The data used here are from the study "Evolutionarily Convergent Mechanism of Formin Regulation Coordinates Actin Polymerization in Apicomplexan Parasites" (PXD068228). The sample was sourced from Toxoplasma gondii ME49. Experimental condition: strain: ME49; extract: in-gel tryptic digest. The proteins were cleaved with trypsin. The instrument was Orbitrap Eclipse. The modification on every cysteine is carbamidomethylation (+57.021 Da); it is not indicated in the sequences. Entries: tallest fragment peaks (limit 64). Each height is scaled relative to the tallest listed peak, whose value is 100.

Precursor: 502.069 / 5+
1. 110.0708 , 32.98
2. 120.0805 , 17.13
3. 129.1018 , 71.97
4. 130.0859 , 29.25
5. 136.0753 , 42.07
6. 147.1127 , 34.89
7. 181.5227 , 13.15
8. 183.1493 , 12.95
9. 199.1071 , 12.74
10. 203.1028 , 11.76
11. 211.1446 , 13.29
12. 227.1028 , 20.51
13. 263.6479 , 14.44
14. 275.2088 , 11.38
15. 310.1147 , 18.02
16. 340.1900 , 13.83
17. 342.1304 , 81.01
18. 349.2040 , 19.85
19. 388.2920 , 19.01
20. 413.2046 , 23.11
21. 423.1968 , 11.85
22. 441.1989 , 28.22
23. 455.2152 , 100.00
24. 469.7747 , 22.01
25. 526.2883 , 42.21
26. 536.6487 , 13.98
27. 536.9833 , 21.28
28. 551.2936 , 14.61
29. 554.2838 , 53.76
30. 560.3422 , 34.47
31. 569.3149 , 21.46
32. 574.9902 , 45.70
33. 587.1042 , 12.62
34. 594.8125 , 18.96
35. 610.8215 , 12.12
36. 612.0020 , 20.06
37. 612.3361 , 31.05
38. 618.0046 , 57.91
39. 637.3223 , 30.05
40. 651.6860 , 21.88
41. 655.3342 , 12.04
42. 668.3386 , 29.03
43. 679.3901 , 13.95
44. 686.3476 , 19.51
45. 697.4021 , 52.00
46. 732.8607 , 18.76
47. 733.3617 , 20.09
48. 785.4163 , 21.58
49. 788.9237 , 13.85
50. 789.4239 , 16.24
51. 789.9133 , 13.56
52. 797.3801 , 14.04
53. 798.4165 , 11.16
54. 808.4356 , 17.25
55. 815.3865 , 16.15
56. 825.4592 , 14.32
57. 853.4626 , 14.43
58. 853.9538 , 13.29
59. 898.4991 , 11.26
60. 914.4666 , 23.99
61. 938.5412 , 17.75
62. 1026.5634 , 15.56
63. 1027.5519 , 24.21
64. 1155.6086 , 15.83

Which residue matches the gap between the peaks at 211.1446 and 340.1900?
Gap of 129.0454 observed, consistent with residue mass 129.0426 for glutamate (E).

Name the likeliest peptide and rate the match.
LPEDVTEDSLRDVVLQHGDLKK (0.99)

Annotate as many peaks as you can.
455.22: b4; 342.13: int(PED); 129.10: y1-H2O; 618.00: y16^3+; 554.28: b5; 697.40: y6; 574.99: y15^3+; 526.29: a5; 147.11: y1; 560.34: y5; 110.07: imm H; 637.32: b6-H2O; 130.09: y1-NH3; 441.20: int(PEDV); 469.77: y8^2+; 651.69: y17^3+; 536.98: y14^3+ M+1; 227.10: int(PE); 349.20: y6^2+; 388.29: y3; 310.11: int(HGD); 938.54: y8; 808.44: y7-NH3; 1026.56: y18^2+; 853.46: y15-NH3^2+; 825.46: y7; 536.65: y14^3+; 679.39: y6-H2O; 340.19: b3; 211.14: b2; 183.15: a2; 199.11: int(PE-CO); 655.33: b6; 423.20: int(HGDL); 275.21: y2; 798.42: y21^3+